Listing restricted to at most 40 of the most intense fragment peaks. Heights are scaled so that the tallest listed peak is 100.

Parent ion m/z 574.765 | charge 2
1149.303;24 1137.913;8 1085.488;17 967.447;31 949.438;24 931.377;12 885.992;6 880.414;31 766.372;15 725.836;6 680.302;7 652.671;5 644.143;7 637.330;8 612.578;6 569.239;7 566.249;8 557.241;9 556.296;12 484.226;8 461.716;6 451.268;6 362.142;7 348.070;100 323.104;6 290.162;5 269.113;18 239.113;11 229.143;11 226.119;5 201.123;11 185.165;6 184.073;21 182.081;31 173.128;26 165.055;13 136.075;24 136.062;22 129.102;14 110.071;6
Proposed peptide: SLIHEGENSY
P(correct): 99%
Formula: C49H73N13O19 | Calculated monoisotopic mass: 1147.5146 Da | Matched intensity: 43% | Cleavages seen: 6 of 9 | Protein: Zinc finger protein 460 (ZNF460, Q14592) | Position in protein: 162-171 | Measured neutral mass: 1147.515 Da
Peak annotations: 880.414 is b8+ | 182.081 is y1+ | 967.447 is b9+ | 173.128 is a2+ | 136.075 is imm. Y | 949.438 is b9-H2O+ | 269.113 is y2+ | 766.372 is b7+ | 931.377 is y8-NH3+ | 201.123 is b2+ | 484.226 is b9++ | 566.249 is p-NH3++ | 637.330 is b6+ | 110.071 is imm. H | 451.268 is b4+

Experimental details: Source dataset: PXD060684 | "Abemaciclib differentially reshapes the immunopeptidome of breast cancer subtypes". organism=Homo sapiens. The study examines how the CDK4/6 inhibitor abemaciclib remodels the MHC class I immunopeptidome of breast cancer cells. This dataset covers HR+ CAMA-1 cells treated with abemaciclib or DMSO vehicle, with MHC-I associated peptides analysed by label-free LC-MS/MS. Sample conditions: strain: CAMA-1; material: cell line; health: breast adenocarcinoma (HR+); treatment: abemaciclib. Proteolytic digestion was not part of the sample preparation. Acquisition was done on LTQ FT.